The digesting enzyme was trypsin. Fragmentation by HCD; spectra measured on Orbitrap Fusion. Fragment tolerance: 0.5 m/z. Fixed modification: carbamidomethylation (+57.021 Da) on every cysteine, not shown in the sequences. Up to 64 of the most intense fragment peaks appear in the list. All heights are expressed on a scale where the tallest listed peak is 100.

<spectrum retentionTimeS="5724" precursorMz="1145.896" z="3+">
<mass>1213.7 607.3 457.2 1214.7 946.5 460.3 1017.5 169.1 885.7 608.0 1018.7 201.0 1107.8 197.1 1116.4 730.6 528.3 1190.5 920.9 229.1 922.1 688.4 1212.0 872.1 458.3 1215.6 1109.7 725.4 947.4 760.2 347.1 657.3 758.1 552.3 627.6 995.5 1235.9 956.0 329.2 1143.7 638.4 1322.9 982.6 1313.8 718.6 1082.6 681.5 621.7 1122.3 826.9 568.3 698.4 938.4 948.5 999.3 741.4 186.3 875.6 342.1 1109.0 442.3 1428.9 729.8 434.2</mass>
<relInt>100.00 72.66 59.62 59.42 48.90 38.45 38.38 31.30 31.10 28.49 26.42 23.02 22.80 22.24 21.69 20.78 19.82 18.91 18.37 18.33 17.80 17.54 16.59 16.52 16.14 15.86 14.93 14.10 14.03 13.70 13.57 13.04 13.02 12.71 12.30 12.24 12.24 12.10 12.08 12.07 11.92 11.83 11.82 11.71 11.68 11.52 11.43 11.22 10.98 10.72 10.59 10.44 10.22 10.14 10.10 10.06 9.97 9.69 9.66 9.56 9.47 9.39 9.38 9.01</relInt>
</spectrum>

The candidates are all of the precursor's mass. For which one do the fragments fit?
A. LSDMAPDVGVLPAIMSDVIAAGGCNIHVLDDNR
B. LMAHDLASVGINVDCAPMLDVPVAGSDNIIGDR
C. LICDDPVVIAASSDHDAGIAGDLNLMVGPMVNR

Answer: B
Ion types: b and y; matched: 2 for A, 17 for B and 1 for C.

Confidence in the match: 98%
Fragment assignments: 329.2: y3-H2O, 347.1: y3, 460.3: y4, 568.3: b5, 607.3: y12 2+, 681.5: b6, 920.9: y18 2+, 938.4: b9, 946.5: y9, 947.4: y9 isotope, 995.5: b10, 1017.5: y10, 1018.7: y10 isotope, 1107.8: y21 2+, 1116.4: y11, 1213.7: y12, 1214.7: y12 isotope